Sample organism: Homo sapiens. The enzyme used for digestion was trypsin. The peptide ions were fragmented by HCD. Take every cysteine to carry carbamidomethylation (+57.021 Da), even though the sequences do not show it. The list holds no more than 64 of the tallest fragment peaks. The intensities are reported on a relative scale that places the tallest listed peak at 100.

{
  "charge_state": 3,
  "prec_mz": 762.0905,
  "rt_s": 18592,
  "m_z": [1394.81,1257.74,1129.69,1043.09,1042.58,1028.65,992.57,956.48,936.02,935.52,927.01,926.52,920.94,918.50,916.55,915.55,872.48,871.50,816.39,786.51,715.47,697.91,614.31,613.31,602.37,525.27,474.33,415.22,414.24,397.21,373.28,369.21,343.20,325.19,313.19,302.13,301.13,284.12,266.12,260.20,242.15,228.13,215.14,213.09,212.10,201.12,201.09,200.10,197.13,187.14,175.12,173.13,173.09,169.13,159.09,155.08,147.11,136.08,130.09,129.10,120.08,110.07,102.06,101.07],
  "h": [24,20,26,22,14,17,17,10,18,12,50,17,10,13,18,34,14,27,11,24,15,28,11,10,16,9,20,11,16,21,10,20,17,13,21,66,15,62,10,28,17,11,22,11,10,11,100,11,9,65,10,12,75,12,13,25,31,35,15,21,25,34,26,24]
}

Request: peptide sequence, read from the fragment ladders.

The precursor appears at m/z 762.0905 with charge 3+; its neutral mass is 2283.250 Da.

y ladder as read from the C-terminus, with water plus a proton (19.018) as the base:
y1 147.11: +128.09 = K
y2 260.20: +113.09 = L/I
y3 373.28: +113.08 = L/I
y4 474.33: +101.05 = T
y6 715.47: +241.14 = maybe L/I + Q; order not shown
y7 786.51: +71.04 = A
y8 915.55: +129.04 = E
y9 1028.65: +113.10 = L/I
y10 1129.69: +101.04 = T
y11 1257.74: +128.05 = Q
y12 1394.81: +137.07 = H
Subtracting the last y ion from MH+: 889.45 = residues left unassigned

b ladder from the N-terminus, baseline proton = 1.007:
b2 201.09: +200.08 = maybe A + E; order not shown
b3 302.13: +101.04 = T
b4 415.22: +113.09 = L/I
b6 614.31: +199.09 = maybe A + Q; order not shown

Between the cleavages of b 614.31 and y 1394.81, by the precursor mass: 276.14 = maybe L/I + Y; order not shown

The steps fix [200.08 Da]TL[199.09 Da][276.14 Da]HQTLEA[241.14 Da]TLLK, where a mass stands for residues that they leave open. L is written for L/I.

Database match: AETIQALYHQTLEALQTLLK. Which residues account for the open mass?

200.08 Da is AE, whose residues add up to 200.080.
199.09 Da is QA, whose residues add up to 199.096.
276.14 Da is LY, whose residues add up to 276.147.
241.14 Da is LQ, whose residues add up to 241.143.
The peptide's calculated mass is 2283.247 Da.

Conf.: almost certain
Annotation:
| m/z | ion |
|---|---|
| 101.07 | Q immonium |
| 102.06 | E immonium |
| 110.07 | H immonium |
| 129.10 | y1-18 |
| 130.09 | y1-17 |
| 136.08 | Y immonium |
| 147.11 | y1 |
| 173.09 | a2 |
| 187.14 | y3^2 |
| 197.13 | internal-TI-18 |
| 200.10 | internal-QA |
| 201.09 | b2 |
| 215.14 | internal-TI |
| 242.15 | internal-IQ |
| 260.20 | y2 |
| 266.12 | internal-HQ |
| 284.12 | b3-18 |
| 301.13 | internal-YH |
| 302.13 | b3 |
| 313.19 | internal-IQA |
| 325.19 | internal-TIQ-18 |
| 343.20 | internal-TIQ |
| 373.28 | y3 |
| 397.21 | b4-18 |
| 415.22 | b4 |
| 474.33 | y4 |
| 525.27 | b5-18 |
| 614.31 | b6 |
| 697.91 | y12^2 |
| 715.47 | y6 |
| 786.51 | y7 |
| 871.50 | y15^2 |
| 915.55 | y8 |
| 926.52 | y16-18^2 |
| 927.01 | y16-17^2 |
| 935.52 | y16^2 |
| 936.02 | y16^2+i |
| 956.48 | b17^2 |
| 1028.65 | y9 |
| 1042.58 | y18^2 |
| 1129.69 | y10 |
| 1257.74 | y11 |
| 1394.81 | y12 |